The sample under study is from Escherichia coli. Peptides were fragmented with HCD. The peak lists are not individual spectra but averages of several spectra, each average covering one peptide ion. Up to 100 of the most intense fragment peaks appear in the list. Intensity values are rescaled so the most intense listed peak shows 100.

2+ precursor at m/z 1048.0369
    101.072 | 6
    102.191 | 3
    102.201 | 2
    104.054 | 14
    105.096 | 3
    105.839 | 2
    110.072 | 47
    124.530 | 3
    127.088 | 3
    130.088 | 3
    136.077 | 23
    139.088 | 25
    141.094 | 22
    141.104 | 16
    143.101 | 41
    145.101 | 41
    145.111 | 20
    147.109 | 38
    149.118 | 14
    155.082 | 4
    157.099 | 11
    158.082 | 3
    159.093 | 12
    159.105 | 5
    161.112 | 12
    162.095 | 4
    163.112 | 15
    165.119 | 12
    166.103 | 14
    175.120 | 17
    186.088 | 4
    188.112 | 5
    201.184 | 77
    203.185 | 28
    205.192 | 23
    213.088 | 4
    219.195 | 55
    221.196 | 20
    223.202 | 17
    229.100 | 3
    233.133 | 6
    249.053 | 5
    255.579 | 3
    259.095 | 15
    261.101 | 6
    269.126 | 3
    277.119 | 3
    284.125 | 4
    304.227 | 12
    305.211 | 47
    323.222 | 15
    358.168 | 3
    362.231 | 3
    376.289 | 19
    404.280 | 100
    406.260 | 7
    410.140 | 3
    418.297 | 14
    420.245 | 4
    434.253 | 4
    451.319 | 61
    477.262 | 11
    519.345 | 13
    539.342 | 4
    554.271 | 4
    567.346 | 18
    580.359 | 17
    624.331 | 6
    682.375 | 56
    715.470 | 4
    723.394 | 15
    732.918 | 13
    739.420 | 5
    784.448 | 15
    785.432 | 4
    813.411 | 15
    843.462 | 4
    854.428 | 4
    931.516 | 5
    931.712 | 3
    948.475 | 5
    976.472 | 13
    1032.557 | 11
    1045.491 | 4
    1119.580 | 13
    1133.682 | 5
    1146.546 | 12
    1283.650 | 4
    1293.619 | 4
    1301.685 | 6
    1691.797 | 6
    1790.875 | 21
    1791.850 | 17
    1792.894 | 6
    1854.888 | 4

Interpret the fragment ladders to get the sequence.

At charge 2+, a precursor m/z of 1048.0369 gives a neutral mass of 2094.059 Da.

The y ions, taken from the C-terminus, build up from water plus a proton (19.018):
y1 451.319: +432.301 = K(+304.21)
y2 580.359: +129.040 = E
y4 784.448: +204.089 = a gap that fits F + G (order open)
y5 931.516: +147.068 = F
y6 1032.557: +101.041 = T
y7 1119.580: +87.023 = S
From the final y ion to the full peptide (MH+): 975.49 = an open gap

We read the b series from the N-terminus, starting from a proton (1.007):
b1 404.280: +403.273 = V with the terminal +304.21
b2 567.346: +163.066 = Y
b3 682.375: +115.029 = D
b4 813.411: +131.036 = M
b5 976.472: +163.061 = Y

Reading, N- to C-terminus: [iTRAQ8plex]-VYDMYSTF<gap 204.089>EK[iTRAQ8plex] (unresolved stretches are given as masses).

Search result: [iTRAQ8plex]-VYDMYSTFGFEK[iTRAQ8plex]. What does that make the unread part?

GF weighs 204.090, for the gap of 204.089.
The whole peptide comes to 2094.059 Da, against 2094.059 measured.

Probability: 0.99
Assignments: 404.280 [b1], 451.319 [y1], 682.375 [b3], 305.211 [intact tag], 136.077 [Imm-Y], 376.289 [a1], 567.346 [b2], 580.359 [y2], 813.411 [b4], 784.448 [y4], 104.054 [Imm-M], 976.472 [b5], 1119.580 [y7], 1146.546 [b7-H2O], 1032.557 [y6], 1691.797 [y11], 948.475 [a5], 931.516 [y5], 1045.491 [b6-H2O], 1293.619 [b8-H2O], 539.342 [a2], 410.140 [int(YDM)]